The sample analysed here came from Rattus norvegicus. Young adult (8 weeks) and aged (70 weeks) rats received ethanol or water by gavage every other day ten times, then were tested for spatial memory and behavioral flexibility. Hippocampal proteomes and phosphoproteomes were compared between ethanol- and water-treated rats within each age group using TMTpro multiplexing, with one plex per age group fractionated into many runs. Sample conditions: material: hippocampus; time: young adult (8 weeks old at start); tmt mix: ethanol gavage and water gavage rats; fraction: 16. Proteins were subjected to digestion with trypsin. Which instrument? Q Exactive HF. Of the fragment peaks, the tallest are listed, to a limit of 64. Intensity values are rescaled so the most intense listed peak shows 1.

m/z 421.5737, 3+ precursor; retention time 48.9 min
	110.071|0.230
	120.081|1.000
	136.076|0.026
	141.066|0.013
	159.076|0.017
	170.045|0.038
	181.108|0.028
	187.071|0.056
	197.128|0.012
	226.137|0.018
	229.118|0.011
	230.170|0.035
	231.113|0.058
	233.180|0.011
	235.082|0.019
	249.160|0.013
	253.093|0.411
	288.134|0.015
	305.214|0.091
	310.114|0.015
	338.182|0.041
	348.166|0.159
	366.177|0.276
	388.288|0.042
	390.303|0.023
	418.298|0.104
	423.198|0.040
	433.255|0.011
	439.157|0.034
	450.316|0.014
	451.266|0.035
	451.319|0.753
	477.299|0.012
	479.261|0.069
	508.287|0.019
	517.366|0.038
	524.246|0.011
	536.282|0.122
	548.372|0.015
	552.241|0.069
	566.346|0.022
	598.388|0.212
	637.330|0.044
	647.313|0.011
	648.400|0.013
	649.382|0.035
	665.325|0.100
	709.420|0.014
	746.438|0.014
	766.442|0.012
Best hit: HDIIGEFK(tmtpro) (confidence 99%)
Calculated monoisotopic mass: 1261.6991 Da
Error: +0.1 ppm
Share of listed intensity explained: 83%
Backbone bonds with an ion: 6 of 7
Protein's organism: Rattus norvegicus
Precursor neutral mass: 1261.699 Da
Order taken from the database: H1-D2
Annotated peaks:
451.319 y1 +K(tmtpro)
598.388 y2 +F
253.093 b2 +HD
366.177 b3 +I
479.261 b4 +I
536.282 b5 +G
665.325 b6 +E
709.420 y3-H2O
766.442 y4-H2O
235.082 b2-H2O
348.166 b3-H2O
647.313 b6-H2O
338.182 a3
451.266 a4
508.287 a5
637.330 a6
159.076 int. GE-CO
187.071 int. GE
229.118 int. DI
110.071 immonium H
120.081 immonium F
305.214 tag ion